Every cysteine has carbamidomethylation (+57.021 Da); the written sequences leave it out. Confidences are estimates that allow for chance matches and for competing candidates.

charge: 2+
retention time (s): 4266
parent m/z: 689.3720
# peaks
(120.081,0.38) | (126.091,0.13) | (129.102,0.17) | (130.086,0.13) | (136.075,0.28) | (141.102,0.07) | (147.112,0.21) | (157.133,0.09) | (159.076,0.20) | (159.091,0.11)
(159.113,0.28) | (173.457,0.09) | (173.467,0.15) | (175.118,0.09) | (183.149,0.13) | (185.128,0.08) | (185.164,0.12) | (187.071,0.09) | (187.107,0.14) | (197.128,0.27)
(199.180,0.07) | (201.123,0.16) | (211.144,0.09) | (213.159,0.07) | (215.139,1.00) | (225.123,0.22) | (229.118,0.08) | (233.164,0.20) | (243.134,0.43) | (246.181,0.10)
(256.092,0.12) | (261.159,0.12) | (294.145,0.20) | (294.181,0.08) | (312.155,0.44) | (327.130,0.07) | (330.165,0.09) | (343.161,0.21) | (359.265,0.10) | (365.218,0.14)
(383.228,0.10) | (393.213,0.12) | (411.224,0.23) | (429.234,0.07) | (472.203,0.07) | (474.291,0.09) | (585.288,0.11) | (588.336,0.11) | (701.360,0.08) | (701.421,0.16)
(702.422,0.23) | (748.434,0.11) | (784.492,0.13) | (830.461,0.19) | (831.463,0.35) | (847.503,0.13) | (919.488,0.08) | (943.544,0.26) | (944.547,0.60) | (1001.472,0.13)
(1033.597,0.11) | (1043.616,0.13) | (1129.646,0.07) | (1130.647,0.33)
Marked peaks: 120.08 is F immonium | 129.10 is y1-H2O | 130.09 is y1-NH3 | 147.11 is y1 | 159.08 is a2 | 187.07 is b2 | 256.09 is b3-H2O | 294.18 is y2 | 327.13 is b4-H2O | 748.43 is y6 | 847.50 is y7 | 1033.60 is y9
Best candidate: DASASVVLNNLFK
Chance of being right: 99%
Mods: none | Formula: C61H100N16O20 | Explained intensity: 16% | Order not shown by the fragments: D1-A2, S3-A4, S5-V6, L8-L11

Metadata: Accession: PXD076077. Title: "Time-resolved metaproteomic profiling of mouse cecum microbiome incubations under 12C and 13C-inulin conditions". Peptides were produced with trypsin as the protease. Tandem mass spectra were obtained on Orbitrap Fusion by means of HCD fragmentation.